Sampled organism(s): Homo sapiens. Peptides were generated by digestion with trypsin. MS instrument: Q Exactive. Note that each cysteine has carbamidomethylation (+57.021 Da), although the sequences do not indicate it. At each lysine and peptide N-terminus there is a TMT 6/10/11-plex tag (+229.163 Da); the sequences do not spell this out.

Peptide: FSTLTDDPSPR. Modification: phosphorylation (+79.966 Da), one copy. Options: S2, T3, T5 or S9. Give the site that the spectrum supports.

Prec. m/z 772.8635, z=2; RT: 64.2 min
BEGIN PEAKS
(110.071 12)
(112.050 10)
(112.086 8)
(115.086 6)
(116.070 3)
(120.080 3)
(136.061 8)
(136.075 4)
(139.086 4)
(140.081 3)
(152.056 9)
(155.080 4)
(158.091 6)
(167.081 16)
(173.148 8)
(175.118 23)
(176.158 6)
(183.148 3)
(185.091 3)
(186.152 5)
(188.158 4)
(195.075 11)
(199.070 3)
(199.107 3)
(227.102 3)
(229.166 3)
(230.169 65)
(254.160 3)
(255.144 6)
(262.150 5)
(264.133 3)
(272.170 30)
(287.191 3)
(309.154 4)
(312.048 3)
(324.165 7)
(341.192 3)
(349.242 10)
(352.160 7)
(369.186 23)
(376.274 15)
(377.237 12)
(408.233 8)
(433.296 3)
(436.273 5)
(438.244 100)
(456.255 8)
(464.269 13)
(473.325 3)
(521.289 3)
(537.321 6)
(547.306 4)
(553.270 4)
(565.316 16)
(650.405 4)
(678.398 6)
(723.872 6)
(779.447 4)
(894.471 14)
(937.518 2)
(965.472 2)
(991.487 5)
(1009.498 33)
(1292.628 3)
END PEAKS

Position of the modification: S9. Written out: FSTLTDDPS[+79.9663]PR. Fits S9, not T5: b5 at 779.447, b6 at 894.471 and b7 at 1009.498. Localization to S9 is in line with b3 at 565.316, b6 at 894.471 and b7 at 1009.498; localization to T3 is not. Ion(s) b3 at 565.316, b6 at 894.471 and b7 at 1009.498: match for S9, no match for S2.

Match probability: 0.99
Identified fragments: [(112.086, "imm R-NH3"), (120.080, "imm F"), (158.091, "y1-NH3"), (175.118, "y1"), (230.169, "cleaved tag"), (254.160, "y2-H2O"), (255.144, "y2-NH3"), (272.170, "y2"), (341.192, "y3-H3PO4"), (349.242, "a1"), (377.237, "b1"), (436.273, "a2"), (438.244, "y4-H3PO4"), (464.269, "b2"), (537.321, "a3"), (547.306, "b3-H2O"), (553.270, "y5-H3PO4"), (565.316, "b3"), (650.405, "a4"), (678.398, "b4"), (723.872, "precursor-H3PO4++"), (779.447, "b5"), (894.471, "b6"), (991.487, "b7-H2O"), (1009.498, "b7")]